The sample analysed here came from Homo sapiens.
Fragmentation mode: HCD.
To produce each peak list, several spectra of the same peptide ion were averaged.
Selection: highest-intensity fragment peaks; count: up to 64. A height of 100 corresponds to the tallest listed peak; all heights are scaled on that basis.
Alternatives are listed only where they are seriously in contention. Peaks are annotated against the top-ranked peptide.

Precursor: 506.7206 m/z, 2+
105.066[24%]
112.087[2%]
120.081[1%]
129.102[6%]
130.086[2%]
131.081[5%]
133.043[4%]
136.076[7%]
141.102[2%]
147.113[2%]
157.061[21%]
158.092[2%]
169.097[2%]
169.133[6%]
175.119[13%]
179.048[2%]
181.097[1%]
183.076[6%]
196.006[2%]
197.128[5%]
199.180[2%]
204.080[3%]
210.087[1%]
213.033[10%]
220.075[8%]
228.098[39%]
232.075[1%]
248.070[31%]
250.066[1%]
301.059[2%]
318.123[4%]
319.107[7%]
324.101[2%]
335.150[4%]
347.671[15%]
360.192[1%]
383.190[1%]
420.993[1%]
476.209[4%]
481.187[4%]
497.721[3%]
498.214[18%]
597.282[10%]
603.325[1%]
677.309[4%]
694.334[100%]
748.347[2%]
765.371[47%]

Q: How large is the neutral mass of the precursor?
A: Result 1011.427 Da; calc: (m/z − 1.00728) × 2.

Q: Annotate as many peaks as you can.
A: y5 (694.33); y6 (765.37); b2 (248.07); y3 (498.21); y5^2 (347.67); y1 (175.12); y4 (597.28); a2 (220.08); imm Y (136.08); b3 (319.11); int. PV-CO (169.13); int. PV (197.13); y5-NH3 (677.31); imm C(cam) (133.04); y3-NH3 (481.19); y2 (335.15); y2-NH3 (318.12); int. C[Carbamidomethyl]A-CO (204.08); y1-NH3 (158.09); y6-NH3 (748.35); int. YC[Carbamidomethyl] (324.10); imm R-NH3 (112.09); int. AP (169.10); int. AP-CO (141.10); int. PVY (360.19); int. C[Carbamidomethyl]A (232.08); y6^2 (383.19)

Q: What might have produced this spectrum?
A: SC[Carbamidomethyl]APVYC[Carbamidomethyl]R, firm

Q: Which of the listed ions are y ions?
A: y1, y2, y3, y4, y5 and y6.

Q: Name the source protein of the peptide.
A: Keratin-associated protein 9-3 (KRTAP9-3, Q9BYQ3), residues 95 to 102; number of other genes with the same peptide: 5.

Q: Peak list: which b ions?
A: b2 and b3.

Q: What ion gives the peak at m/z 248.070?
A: m/z 248.070 is b2: the first 2 residues (SC), charge 1+.